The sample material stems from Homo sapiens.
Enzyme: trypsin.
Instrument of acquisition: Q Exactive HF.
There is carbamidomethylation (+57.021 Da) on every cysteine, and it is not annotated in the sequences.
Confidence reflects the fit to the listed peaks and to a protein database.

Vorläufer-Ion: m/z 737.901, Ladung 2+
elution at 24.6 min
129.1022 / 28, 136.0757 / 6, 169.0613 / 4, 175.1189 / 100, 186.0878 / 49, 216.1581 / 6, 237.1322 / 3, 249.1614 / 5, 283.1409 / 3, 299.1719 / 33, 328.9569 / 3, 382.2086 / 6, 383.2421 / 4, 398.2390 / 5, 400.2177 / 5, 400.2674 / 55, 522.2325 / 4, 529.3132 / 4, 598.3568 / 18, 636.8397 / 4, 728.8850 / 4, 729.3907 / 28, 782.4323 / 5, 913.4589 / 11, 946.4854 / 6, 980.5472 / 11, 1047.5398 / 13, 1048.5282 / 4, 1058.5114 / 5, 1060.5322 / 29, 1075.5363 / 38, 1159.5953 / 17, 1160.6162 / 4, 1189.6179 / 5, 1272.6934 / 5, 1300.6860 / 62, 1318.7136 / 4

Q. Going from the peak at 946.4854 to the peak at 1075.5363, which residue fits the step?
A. The peaks are 129.0509 apart, matching glutamate (E) with residue mass 129.0426.

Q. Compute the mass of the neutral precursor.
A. By the relation M = (m/z − 1.00728) × 2, M is 1473.787 Da.

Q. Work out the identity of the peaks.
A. 175.1189: y1+ +R, 400.2674: y3+ +PK, 529.3132: y4+ +E, 186.0878: b2+ +GQ, 299.1719: b3+ +I, 398.2390: b4+ +V, 946.4854: b8+, 1075.5363: b9+ +E, 1300.6860: b11+ +PK, 383.2421: y3-NH3+, 782.4323: y6-NH3+, 1060.5322: y8-NH3+, 1159.5953: y9-NH3+, 1272.6934: y10-NH3+, 169.0613: b2-NH3+, 1058.5114: b9-NH3+, 1047.5398: a9+, 729.3907: prec-NH3++

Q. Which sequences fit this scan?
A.
* GQIVFMNREPKR (prob. 99%)

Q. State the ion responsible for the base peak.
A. The peak at m/z 175.1189 is y1+: the last residue (R), charge 1+.

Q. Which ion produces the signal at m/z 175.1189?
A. m/z: 175.1189 | Ion: y1+ | Description: the last residue (R), charge 1+

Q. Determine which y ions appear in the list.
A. y1, y3 and y4.